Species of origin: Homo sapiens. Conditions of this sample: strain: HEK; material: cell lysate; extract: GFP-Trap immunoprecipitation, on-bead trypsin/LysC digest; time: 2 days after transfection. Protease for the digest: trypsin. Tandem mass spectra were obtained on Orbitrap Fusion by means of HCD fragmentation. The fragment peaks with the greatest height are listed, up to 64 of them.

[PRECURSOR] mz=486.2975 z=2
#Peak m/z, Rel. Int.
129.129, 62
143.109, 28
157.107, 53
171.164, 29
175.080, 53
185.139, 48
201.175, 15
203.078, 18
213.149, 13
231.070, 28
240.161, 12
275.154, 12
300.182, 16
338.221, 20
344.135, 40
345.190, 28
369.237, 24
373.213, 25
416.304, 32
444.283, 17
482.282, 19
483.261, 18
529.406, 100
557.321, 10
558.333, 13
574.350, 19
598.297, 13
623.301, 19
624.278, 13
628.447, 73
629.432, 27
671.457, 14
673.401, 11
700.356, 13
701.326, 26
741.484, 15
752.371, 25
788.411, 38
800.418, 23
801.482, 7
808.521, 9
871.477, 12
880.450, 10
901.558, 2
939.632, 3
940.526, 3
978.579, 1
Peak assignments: 416.304 = y3; 628.447 = y5; 231.070 = b2; 344.135 = b3; 157.107 = y1-H2O
First choice: DDLVLLKR, fairly confident
Calculated monoisotopic mass: 970.5811 Da
Error: -0.7 ppm
Share of listed intensity explained: 20%
Taxon: Homo sapiens
Measured neutral mass: 970.580 Da